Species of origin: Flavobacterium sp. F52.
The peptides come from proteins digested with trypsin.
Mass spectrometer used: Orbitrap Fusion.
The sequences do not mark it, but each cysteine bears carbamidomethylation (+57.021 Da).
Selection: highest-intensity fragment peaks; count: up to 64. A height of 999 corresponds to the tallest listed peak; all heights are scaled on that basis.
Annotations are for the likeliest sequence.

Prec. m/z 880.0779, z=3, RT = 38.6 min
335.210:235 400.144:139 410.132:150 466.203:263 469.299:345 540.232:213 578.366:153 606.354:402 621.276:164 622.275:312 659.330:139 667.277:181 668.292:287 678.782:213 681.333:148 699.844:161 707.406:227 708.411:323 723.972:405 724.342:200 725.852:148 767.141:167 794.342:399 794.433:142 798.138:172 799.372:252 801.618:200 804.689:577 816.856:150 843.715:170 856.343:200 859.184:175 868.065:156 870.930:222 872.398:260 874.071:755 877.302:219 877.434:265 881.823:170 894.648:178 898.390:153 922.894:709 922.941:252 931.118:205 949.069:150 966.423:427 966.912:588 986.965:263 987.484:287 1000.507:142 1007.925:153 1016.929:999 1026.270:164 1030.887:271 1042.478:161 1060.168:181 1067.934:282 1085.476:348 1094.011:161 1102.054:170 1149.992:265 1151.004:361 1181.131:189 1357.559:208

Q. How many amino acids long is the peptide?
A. 22 amino acid residues.

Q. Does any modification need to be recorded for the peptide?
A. No modification to report.

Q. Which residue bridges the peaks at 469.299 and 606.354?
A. Gap of 137.055 observed, consistent with residue mass 137.059 for histidine (H).

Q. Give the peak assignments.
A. 794.342 is y7, 466.203 is y8²⁺, 621.276 is y10²⁺, 678.782 is y11²⁺, 816.856 is y13²⁺, 922.894 is y15²⁺, 966.423 is y16²⁺, 1016.929 is y17²⁺, 1085.476 is y18²⁺, 1149.992 is y19²⁺, 804.689 is y20³⁺, 469.299 is b4, 606.354 is b5, 707.406 is b6, 794.433 is b7, 922.941 is b15²⁺, 986.965 is b16²⁺, 1007.925 is y17-H2O²⁺, 578.366 is a5, 874.071 is p-H2O³⁺

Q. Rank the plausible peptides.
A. {"LILEHTSPDYIDYFHQMSASDR": "99%"}